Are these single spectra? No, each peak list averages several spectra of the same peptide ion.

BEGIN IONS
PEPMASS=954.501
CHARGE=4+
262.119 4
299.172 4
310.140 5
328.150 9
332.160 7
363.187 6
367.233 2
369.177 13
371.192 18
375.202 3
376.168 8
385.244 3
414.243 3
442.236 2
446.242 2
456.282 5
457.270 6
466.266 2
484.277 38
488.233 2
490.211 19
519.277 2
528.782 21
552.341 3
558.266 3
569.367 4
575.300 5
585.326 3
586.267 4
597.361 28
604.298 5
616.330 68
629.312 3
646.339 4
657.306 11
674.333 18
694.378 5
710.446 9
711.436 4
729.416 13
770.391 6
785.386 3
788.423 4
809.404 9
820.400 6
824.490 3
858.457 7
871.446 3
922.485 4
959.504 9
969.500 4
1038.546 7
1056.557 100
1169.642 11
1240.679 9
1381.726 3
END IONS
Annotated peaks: y(3) (363.187); y(5) (519.277); y(6) (616.330); y(7) (729.416); y(8) (858.457); y(9) (959.504); y(10) (1056.557); y(10)++ (528.782); y(11) (1169.642); y(11)++ (585.326); y(12) (1240.679); b(5) (484.277); b(6) (597.361); b(7) (710.446); b(8) (824.490); b(14) (1381.726); y(10)-H2O (1038.546); b(5)-H2O (466.266); a(5) (456.282); a(6) (569.367); int FN (262.119); int NLA (299.172); int PTE-H2O (310.140); int PTE (328.150); int LPGV (367.233); int PGVD (369.177); int FNL (375.202); int PMF (376.168); int FNLA (446.242); int PMFN (490.211); int PMFNLA (674.333)
Proposed sequence: AIIDAILNGSLDNAETFTLPMFNLAIPTELPGVDTK
Certainty: 90%
Mods: none
Monoisotopic mass: 3813.9750 Da
Intensity explained: 77%
Cleavages seen: 14 of 35
From protein: Phosphoenolpyruvate carboxykinase (ATP) (pckA, P22259)
Order taken from the database: A1-A5, G9-A14, E15-L24, G32-V33, D34-K36

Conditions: Sampled organism(s): Escherichia coli. How were the ions fragmented? By HCD.